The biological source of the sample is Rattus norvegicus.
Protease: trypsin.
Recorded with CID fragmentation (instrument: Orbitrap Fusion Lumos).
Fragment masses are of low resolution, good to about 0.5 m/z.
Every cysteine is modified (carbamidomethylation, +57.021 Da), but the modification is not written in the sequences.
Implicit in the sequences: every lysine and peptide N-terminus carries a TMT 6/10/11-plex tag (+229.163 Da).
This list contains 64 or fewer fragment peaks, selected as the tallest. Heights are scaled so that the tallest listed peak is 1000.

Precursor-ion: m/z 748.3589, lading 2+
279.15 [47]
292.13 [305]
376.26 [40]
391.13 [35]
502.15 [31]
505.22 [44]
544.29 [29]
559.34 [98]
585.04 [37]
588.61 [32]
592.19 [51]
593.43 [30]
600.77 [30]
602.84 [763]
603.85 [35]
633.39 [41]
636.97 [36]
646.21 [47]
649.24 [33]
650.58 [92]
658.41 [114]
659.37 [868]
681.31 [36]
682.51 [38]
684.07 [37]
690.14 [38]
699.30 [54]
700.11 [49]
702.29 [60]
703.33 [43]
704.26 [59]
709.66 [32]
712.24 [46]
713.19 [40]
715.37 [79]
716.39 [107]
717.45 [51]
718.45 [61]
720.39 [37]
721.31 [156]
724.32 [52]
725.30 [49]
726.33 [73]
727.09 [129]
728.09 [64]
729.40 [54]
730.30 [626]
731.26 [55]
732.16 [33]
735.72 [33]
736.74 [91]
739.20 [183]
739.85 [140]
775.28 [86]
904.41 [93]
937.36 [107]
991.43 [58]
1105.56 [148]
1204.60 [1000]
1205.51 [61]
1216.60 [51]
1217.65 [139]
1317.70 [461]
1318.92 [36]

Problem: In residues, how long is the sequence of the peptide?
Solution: A total of 11 residues.

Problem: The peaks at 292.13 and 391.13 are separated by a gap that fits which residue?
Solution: The residue mass of valine (V) is 99.07, which matches the gap of 99.00.

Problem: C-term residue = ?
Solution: It is cysteine (C).

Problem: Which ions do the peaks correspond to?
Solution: 292.13 y2, 391.13 y3, 505.22 y4, 559.34 b3, 592.19 y5, 646.21 b4, 704.26 y6-NH3, 721.31 y6, 739.20 p-H2O++, 775.28 b5, 904.41 b6, 937.36 y8, 991.43 b7, 1105.56 b8, 1204.60 b9, 1205.51 b9 M+1, 1317.70 b10

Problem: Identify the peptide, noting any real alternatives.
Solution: ETVSEESNVLC
P(correct): 99%

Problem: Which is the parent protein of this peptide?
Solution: Elongation factor 2 (Eef2, P05197), residues 581 to 591; it is shared, with other genes numbering 1.